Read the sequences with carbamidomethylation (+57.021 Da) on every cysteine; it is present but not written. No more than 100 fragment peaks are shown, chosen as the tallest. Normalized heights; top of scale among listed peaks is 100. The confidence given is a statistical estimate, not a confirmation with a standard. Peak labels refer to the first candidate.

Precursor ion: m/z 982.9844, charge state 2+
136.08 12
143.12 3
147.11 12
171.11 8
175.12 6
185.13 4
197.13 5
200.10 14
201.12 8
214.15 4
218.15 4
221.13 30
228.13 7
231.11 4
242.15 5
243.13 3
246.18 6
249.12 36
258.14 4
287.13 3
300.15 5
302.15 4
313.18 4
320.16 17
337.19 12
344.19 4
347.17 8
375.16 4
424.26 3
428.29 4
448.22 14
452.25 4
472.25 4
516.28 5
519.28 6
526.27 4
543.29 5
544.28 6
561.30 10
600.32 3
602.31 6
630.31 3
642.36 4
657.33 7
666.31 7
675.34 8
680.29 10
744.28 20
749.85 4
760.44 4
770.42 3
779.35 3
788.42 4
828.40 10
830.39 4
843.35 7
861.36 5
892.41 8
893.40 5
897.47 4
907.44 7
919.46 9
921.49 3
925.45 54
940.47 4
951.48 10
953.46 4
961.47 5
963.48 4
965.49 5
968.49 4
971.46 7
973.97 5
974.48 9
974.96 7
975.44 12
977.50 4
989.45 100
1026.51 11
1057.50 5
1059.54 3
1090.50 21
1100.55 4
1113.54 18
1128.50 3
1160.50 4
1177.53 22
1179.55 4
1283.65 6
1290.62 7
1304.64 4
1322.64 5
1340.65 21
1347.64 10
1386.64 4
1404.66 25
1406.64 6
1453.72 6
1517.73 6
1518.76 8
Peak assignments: {"y1": 147.11, "y2": 246.18, "y5": 519.28, "y6": 666.31, "y8": 892.41, "y9": 989.45, "y10": 1090.50, "y11": 1177.53, "y12": 1290.62, "y13": 1347.64, "y14": 1404.66, "y15": 1517.73, "b2": 249.12, "b3": 320.16, "b4": 448.22, "b5": 561.30, "b7": 675.34, "b8": 788.42, "y6-64": 602.31, "y8-64": 828.40, "y9-64": 925.45, "y10-64": 1026.51, "y11-64": 1113.54, "y11-17": 1160.50, "y14-64": 1340.65, "y14-18": 1386.64, "b2-18": 231.11, "b3-18": 302.15, "b5-18": 543.29, "b6-18": 600.32, "b7-18": 657.33, "b8-18": 770.42, "a2": 221.13, "parent-18^2+": 973.97, "int(LG-28)": 143.12, "int(LG)": 171.11, "int(AQ)": 200.10, "int(LS)": 201.12, "int(QL-28)": 214.15, "int(LGG)": 228.13, "int(QL)": 242.15, "int(GLS)": 258.14, "int(AQL)": 313.18, "int(FAQ)": 347.17}
Rank 1: TFAQLGGLSTPPEM(ox)TGDVK
Confidence: 0.99
Modifications: oxidation on M14
Molecular formula: C85H137N21O30S
Share of listed intensity explained: 65%
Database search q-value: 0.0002
Precursor neutral mass: 1963.954 Da
Order taken from the database: T1-F2, P12-E13, T15-D17

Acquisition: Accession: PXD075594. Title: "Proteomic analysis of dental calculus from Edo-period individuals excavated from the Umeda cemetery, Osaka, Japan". Sample conditions: organism: Homo sapiens; material: dental calculus (archaeological). Digest: trypsin. Precursors were fragmented using HCD; instrument: Q Exactive Plus.